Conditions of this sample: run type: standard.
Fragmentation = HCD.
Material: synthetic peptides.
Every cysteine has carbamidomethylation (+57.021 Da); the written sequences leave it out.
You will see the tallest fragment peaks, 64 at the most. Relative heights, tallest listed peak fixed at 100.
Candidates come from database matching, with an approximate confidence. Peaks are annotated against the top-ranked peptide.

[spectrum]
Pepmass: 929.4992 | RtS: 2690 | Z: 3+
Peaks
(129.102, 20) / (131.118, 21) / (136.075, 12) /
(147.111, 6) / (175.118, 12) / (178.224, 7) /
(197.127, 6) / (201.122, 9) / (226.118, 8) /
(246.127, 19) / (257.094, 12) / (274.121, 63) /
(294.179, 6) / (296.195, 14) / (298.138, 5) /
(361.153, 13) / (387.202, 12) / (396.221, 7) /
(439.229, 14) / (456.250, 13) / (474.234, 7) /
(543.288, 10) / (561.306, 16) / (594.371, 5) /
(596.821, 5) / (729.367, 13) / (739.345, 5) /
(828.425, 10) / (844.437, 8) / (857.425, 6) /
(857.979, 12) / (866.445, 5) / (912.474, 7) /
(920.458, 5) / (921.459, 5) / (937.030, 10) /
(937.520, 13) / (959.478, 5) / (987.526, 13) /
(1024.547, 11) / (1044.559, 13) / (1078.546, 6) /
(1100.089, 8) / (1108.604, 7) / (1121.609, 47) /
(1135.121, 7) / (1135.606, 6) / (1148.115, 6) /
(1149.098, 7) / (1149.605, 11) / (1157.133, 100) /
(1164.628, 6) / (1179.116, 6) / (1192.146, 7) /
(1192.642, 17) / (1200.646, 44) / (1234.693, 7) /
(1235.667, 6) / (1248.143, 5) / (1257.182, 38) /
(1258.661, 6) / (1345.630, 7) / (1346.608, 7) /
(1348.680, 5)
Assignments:
y21(2+): 1157.133
b2: 274.121
y10: 1121.609
y22(2+): 1200.646
y23(2+): 1257.182
a2: 246.127
y22-NH3(2+)+i: 1192.642
y10(2+): 561.306
y4-NH3: 439.229
internal PVV: 296.195
y19(2+): 1044.559
internal CLS: 361.153
y4: 456.250
y6: 729.367
y1: 175.118
b3: 387.202
y15(2+): 857.979
y9: 1024.547
y17(2+): 937.030
y5: 543.288
y7: 828.425
internal LS: 201.122
internal PQ: 226.118
y20-NH3(2+): 1100.089
y20(2+): 1108.604
y22-NH3(2+): 1192.146
y11: 1234.693
b4: 474.234
y21-H2O(2+): 1148.115
internal PPV: 294.179
internal PV: 197.127
internal PQRVL: 594.371
Call: LCLSPQNTGTPQRVLPPVVWSPPSR
Probability: 0.99
Theoretical neutral mass: 2785.4698 Da
Precursor error: +2.2 ppm
Bonds covered: 15 of 24
Measured neutral mass: 2785.476 Da